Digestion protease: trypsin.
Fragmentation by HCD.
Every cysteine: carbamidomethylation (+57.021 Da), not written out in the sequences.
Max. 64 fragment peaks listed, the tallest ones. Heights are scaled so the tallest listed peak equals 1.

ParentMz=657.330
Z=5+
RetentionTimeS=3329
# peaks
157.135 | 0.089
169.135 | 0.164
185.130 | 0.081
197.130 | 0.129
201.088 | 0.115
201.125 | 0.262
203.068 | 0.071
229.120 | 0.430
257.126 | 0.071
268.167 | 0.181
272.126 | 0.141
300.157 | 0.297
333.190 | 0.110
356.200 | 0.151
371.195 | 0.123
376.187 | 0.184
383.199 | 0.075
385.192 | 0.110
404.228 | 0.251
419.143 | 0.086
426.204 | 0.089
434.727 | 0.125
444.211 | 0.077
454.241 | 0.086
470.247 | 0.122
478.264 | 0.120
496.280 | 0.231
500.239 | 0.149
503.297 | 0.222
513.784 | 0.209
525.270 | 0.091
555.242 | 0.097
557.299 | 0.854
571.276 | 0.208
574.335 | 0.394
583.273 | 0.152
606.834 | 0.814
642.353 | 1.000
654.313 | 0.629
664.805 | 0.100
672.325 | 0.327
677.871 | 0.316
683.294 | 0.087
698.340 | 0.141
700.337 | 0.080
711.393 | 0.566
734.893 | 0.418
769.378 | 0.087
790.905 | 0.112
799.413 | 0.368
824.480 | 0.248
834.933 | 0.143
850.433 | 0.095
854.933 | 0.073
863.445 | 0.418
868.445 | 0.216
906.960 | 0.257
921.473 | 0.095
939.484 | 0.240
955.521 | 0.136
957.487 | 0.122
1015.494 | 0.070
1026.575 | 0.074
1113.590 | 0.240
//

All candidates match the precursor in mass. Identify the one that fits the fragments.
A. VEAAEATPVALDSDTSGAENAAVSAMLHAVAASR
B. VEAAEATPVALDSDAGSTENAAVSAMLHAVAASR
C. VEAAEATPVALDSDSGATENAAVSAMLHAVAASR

A, VEAAEATPVALDSDTSGAENAAVSAMLHAVAASR. b and y ions matched in the spectrum: 30 for A, 27 for B and 27 for C.

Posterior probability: 0.99
Peak labels: 157.135 (internal-AL-CO), 169.135 (internal-PV-CO), 185.130 (internal-AL), 197.130 (internal-PV), 201.088 (internal-EA), 201.125 (a2), 203.068 (internal-DS), 229.120 (b2), 257.126 (internal-NAA), 268.167 (internal-PVA), 272.126 (internal-EAA), 300.157 (b3), 333.190 (y3), 356.200 (y7^2+), 371.195 (b4), 404.228 (y4), 419.143 (internal-DSDT), 478.264 (y9^2+), 496.280 (internal-PVALD), 500.239 (b5), 503.297 (y5), 513.784 (y10^2+), 557.299 (y11^2+), 571.276 (b6), 574.335 (y6), 606.834 (y12^2+), 642.353 (y13^2+), 654.313 (b7-H2O), 672.325 (b7), 677.871 (y14^2+), 711.393 (y7), 734.893 (y15^2+), 769.378 (b8), 790.905 (y16-NH3^2+), 799.413 (y16^2+), 824.480 (y8), 834.933 (y17^2+), 850.433 (b9-H2O), 854.933 (y18-NH3^2+), 863.445 (y18^2+), 868.445 (b9), 906.960 (y19^2+), 921.473 (b10-H2O), 939.484 (b10), 955.521 (y9), 957.487 (y20^2+), 1113.590 (y11)